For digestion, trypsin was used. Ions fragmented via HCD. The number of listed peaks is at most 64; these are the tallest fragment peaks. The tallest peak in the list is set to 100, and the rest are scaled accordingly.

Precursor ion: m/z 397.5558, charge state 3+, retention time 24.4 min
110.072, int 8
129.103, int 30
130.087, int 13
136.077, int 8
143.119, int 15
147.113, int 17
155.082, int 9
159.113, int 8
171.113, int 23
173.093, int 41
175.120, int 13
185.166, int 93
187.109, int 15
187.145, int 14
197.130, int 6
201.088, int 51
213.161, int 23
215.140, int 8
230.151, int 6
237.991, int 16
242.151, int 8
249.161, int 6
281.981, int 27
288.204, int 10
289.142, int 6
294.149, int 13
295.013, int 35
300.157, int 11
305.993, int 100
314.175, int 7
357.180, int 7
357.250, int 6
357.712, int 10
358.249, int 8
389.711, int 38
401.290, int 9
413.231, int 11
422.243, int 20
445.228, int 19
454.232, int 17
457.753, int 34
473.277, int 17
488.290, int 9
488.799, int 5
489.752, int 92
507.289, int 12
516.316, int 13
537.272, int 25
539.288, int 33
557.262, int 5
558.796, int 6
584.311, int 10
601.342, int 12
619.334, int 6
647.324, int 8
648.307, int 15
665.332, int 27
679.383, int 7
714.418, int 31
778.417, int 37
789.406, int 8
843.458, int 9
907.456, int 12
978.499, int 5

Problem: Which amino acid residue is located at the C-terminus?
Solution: K = lysine.

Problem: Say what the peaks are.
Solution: 147.113 = y1; 294.149 = y2; 422.243 = y3; 537.272 = y4; 665.332 = y5; 778.417 = y6; 389.711 = y6^2; 907.456 = y7; 454.232 = y7^2; 978.499 = y8; 489.752 = y8^2; 539.288 = y9^2; 213.161 = b2; 129.103 = y1-H2O; 130.087 = y1-NH3; 230.151 = y2-CH4SO; 358.249 = y3-CH4SO; 473.277 = y4-CH4SO; 647.324 = y5-H2O; 648.307 = y5-NH3; 714.418 = y6-CH4SO; 357.712 = y6-CH4SO^2; 843.458 = y7-CH4SO; 445.228 = y7-H2O^2; 457.753 = y8-CH4SO^2; 507.289 = y9-CH4SO^2; 185.166 = a2; 143.119 = int. VA-CO; 171.113 = int. VA; 173.093 = int. AE-CO; 201.088 = int. AE; 242.151 = int. LQ; 300.157 = int. VAE; 357.180 = int. LQD

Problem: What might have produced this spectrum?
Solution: IVAELQDKM(ox)K, confident, 99%

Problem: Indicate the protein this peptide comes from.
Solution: von Willebrand factor A domain-containing protein 5A (VWA5A, O00534), residues 73 to 82.

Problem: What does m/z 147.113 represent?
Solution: m/z 147.113 is labelled y1, which refers to the last residue (K), charge 1+.

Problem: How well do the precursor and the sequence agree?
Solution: A theoretical m/z of 397.5532 puts the error at +6.6 ppm.